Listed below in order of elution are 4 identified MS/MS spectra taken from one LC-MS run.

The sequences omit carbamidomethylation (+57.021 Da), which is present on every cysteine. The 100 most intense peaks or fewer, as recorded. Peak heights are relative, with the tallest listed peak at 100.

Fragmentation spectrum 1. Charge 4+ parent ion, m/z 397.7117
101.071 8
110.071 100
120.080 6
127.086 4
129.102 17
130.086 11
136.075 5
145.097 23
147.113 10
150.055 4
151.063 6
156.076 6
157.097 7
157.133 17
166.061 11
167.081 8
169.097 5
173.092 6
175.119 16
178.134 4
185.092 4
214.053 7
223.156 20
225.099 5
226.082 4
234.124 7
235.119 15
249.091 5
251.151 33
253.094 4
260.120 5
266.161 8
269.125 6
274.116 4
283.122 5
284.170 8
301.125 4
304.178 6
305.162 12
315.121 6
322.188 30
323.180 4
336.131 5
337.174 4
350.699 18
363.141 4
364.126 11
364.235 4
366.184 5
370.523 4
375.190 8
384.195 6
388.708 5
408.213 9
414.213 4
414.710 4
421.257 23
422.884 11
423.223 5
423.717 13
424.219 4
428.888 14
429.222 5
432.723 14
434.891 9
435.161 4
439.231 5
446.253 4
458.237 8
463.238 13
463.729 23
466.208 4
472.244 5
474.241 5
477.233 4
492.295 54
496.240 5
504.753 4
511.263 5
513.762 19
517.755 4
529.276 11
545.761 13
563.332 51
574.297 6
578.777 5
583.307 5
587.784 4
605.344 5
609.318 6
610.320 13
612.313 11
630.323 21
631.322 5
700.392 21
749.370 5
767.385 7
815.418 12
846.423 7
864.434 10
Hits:
  TAIHLSTPHTASSHK - 99%
Calculated monoisotopic mass: 1586.8165 Da
Source protein: protein-serine/threonine phosphatase (PP2CHN, S8F9U5)
Organism: Toxoplasma gondii
Annotation: 110.07 = immonium H; 145.10 = a2; 630.32 = y6; 129.10 = y1-H2O; 432.72 = y8²⁺; 423.72 = y8-H2O²⁺; 612.31 = y6-H2O; 130.09 = y1-NH3; 529.28 = y5; 864.43 = y8; 147.11 = y1; 434.89 = y12³⁺; 375.19 = y7-H2O²⁺; 458.24 = y4; 266.16 = y2-H2O; 284.17 = y2; 846.42 = y8-H2O; 767.39 = y7; 173.09 = b2; 384.20 = y7²⁺; 609.32 = b12²⁺; 574.30 = y11-H2O²⁺; 583.31 = y11²⁺; 439.23 = internal HLST; 605.34 = b6-H2O; 749.37 = y7-H2O; 474.24 = y9-H2O²⁺; 631.32 = y6 13C; 511.26 = y5-H2O; 517.76 = y10-H2O²⁺; 424.22 = y8-H2O²⁺ 13C; 364.24 = internal IHL
Looks chimeric with: TM[+15.9949]QDHAAVFR, charge 3, m/z 397.86; its peaks: 175.12 = y1; 249.09 = b2; 322.19 = y2; 421.26 = y3; 492.30 = y4; 563.33 = y5; 700.39 = y6; 815.42 = y7

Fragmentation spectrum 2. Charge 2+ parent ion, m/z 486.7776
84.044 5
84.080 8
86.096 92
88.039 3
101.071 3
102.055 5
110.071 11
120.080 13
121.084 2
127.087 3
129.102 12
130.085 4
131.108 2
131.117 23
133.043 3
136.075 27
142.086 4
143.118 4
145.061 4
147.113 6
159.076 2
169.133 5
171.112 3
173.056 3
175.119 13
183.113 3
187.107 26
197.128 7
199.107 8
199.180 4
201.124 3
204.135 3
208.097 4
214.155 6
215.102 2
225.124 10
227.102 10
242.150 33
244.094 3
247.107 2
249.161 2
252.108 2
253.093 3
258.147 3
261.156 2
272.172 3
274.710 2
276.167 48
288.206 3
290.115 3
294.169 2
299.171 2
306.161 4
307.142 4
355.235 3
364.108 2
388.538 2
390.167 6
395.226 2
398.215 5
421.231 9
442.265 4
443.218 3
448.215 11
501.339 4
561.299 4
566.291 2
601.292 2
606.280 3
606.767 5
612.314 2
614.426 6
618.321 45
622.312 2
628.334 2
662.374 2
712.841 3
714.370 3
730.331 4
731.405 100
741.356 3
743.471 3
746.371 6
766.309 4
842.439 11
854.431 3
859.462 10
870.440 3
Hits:
  IQLGLGDTR - 99%
Calculated monoisotopic mass: 971.5400 Da
Source protein: Regulator of chromosome condensation (RCC1) repeat-containing protein (TGME49_310290, S8ES19)
Organism: Toxoplasma gondii
Annotation: 731.41 = y7; 86.10 = immonium L/I; 276.17 = y2; 618.32 = y6; 242.15 = b2; 175.12 = y1; 448.22 = y4; 842.44 = y8-NH3; 859.46 = y8; 225.12 = b2-NH3; 421.23 = y8-H2O²⁺; 214.16 = a2; 84.04 = immonium Q-NH3; 561.30 = y5; 143.12 = internal LG-CO; 145.06 = internal GD-CO; 101.07 = immonium Q; 173.06 = internal GD; 88.04 = immonium D; 171.11 = internal LG; 355.24 = b3; 299.17 = internal QLG; 395.23 = b4-NH3; 601.29 = y6-NH3

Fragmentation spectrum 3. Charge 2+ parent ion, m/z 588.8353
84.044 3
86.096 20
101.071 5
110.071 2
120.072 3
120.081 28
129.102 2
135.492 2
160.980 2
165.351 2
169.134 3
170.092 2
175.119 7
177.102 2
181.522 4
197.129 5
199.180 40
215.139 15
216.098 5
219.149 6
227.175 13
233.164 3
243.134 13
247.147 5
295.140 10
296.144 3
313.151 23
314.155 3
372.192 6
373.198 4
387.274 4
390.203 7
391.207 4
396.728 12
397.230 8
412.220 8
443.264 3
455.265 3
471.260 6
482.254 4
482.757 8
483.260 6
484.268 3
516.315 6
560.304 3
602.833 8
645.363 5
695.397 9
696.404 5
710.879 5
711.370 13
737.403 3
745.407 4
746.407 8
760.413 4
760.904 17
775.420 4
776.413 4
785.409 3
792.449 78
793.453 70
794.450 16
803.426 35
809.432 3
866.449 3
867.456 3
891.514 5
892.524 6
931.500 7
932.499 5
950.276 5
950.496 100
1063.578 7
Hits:
  IIFGTEEIVR - 99%
Calculated monoisotopic mass: 1175.6550 Da
Source protein: Uncharacterized protein (TGME49_297900, S8GK08)
Organism: Toxoplasma gondii
Annotation: 950.50 = y8; 199.18 = a2; 803.43 = y7; 120.08 = immonium F; 86.10 = immonium L/I; 227.18 = b2; 746.41 = y6; 175.12 = y1; 1063.58 = y9; 516.32 = y4; 645.36 = y5; 387.27 = y3; 785.41 = y7-H2O; 84.04 = immonium E-H2O
Looks chimeric with: ELFVAPSQVPGAAAHLR, charge 3, m/z 588.33; its peaks: 243.13 = b2; 390.20 = b3; 695.40 = y7; 792.45 = y8; 891.51 = y9

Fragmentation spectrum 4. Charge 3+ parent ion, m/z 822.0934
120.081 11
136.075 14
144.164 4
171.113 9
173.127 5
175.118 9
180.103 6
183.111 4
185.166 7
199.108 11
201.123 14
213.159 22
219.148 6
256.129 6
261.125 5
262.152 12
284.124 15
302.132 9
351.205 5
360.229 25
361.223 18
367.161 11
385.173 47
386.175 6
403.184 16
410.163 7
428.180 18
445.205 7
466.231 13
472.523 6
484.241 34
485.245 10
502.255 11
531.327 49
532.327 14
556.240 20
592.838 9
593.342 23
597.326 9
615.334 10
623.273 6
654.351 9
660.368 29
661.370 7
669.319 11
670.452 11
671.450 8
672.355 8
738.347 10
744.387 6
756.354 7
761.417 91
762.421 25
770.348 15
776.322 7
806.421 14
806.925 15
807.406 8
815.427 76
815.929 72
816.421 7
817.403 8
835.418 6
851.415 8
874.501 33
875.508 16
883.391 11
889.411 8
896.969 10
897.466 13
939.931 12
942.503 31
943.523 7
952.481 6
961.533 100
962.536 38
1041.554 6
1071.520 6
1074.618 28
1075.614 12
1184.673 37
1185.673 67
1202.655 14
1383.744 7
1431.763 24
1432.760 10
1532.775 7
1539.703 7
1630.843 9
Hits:
  DSVTVLGYPTGGDQLSITEGIVSR - 99%
Calculated monoisotopic mass: 2463.2493 Da
Source protein: Trypsin domain-containing protein (TGME49_262920, S8F4S0)
Organism: Toxoplasma gondii
Annotation: 961.53 = y9; 761.42 = y7; 815.43 = y16²⁺; 815.93 = y16²⁺ 13C; 1185.67 = y11-NH3; 531.33 = y5; 385.17 = b4-H2O; 962.54 = y9 13C; 1184.67 = y11-H2O; 484.24 = b5-H2O; 874.50 = y8; 660.37 = y6; 1074.62 = y10; 762.42 = y7 13C; 1431.76 = y14; 213.16 = internal VL; 556.24 = internal PTGGDQ; 361.22 = y3; 428.18 = internal PTGGD; 403.18 = b4; 875.51 = y8 13C; 284.12 = b3-H2O; 806.93 = y16-NH3²⁺; 136.08 = immonium Y; 1202.66 = y11; 532.33 = y5 13C; 201.12 = internal VT; 806.42 = y16-H2O²⁺; 897.47 = y17²⁺ 13C; 1075.61 = y10 13C; 262.15 = y2; 199.11 = internal PT; 502.26 = b5; 615.33 = b6; 1432.76 = y14 13C; 896.97 = y17²⁺; 485.25 = b5-H2O 13C; 175.12 = y1; 654.35 = b7-H2O; 171.11 = internal LG; 597.33 = b6-H2O; 592.84 = y11-H2O²⁺; 302.13 = b3; 672.36 = b7; 817.40 = b8-H2O; 943.52 = y9-H2O; 1532.78 = y15; 661.37 = y6 13C; 185.17 = internal VL-CO; 744.39 = y7-NH3; 835.42 = b8; 386.18 = b4-H2O 13C; 256.13 = internal PTG; 173.13 = internal VT-CO; 261.13 = internal YP

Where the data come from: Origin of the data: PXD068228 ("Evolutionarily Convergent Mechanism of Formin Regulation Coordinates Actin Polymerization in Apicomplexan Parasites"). Sample from Toxoplasma gondii ME49. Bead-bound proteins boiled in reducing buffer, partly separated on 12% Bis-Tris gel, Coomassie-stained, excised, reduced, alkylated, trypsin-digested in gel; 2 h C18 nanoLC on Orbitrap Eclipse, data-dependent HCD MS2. Recorded for this sample: strain: ME49; extract: in-gel tryptic digest. The digest was prepared with trypsin. Run on Orbitrap Eclipse.